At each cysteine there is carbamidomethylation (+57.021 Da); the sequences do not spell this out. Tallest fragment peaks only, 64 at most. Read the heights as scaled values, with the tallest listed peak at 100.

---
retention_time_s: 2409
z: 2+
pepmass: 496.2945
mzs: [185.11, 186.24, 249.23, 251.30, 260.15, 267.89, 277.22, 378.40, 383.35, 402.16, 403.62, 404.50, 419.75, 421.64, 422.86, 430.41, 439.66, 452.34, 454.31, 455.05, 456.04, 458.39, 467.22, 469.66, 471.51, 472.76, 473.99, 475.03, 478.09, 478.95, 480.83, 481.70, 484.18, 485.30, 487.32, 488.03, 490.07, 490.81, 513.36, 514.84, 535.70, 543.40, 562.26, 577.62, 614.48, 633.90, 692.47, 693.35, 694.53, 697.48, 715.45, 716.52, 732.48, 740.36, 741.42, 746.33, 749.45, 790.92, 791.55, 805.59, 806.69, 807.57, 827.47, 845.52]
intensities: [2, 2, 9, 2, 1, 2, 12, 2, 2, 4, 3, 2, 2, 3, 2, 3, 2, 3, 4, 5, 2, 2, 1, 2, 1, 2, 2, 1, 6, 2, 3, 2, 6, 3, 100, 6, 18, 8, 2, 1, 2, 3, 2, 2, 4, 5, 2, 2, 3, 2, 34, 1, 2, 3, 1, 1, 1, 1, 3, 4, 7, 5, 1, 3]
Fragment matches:
430.41  y4
543.40  y5 +I
614.48  y6 +A
715.45  y7 +T
277.22  b2 +FE
378.40  b3 +T
732.48  b7
845.52  b8 +L
249.23  a2
487.32  prec-H2O(2+)
716.52  y7 iso1
Possible peptides:
* FETAIGILK | 99%
Monoisotopic mass: 990.5750 Da
Mass error: -0.5 ppm
Intensity explained: 52%
Bond coverage: 6 of 8
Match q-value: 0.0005
Measured neutral mass: 990.574 Da

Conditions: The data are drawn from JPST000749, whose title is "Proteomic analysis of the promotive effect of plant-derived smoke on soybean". Experimental condition: organism: Glycine max (soybean). The proteins were cleaved with trypsin. Instrument for these spectra: LTQ Orbitrap. Fragment m/z values are accurate only to about 0.5.